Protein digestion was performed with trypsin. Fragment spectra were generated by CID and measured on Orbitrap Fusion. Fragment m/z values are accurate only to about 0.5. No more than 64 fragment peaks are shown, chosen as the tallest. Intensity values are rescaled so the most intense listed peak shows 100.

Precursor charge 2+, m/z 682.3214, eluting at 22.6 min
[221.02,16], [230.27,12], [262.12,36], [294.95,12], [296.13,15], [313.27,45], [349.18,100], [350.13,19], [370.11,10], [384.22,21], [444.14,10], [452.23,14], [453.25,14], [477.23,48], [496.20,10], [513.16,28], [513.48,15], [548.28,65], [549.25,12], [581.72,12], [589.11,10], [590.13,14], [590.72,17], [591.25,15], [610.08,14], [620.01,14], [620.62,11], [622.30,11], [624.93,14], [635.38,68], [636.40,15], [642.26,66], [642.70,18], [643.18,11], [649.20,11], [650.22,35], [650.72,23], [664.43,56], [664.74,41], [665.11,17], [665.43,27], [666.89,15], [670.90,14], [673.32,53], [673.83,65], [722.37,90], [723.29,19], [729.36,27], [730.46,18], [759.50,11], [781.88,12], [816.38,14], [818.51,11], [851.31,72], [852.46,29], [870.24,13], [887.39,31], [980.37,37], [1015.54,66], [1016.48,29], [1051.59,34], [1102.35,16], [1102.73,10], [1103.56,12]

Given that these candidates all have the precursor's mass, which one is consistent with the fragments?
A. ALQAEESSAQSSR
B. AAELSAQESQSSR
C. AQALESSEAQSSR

A, ALQAEESSAQSSR. Count of matched b and y ions: 19 for A, 7 for B and 12 for C.

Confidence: 0.99
Peak assignments: {"y2": 262.12, "y3": 349.18, "y4": 477.23, "y5": 548.28, "y6": 635.38, "y7": 722.37, "y8": 851.31, "y9": 980.37, "y10": 1051.59, "b3": 313.27, "b4": 384.22, "b5": 513.16, "b6": 642.26, "b7": 729.36, "b8": 816.38, "b9": 887.39, "b10": 1015.54, "b11": 1102.35, "b3-NH3": 296.13, "b5-NH3": 496.20, "prec-H2O++": 673.32, "y3 isotope": 350.13, "y5 isotope": 549.25, "y6 isotope": 636.40, "y7 isotope": 723.29, "y8 isotope": 852.46, "b10 isotope": 1016.48}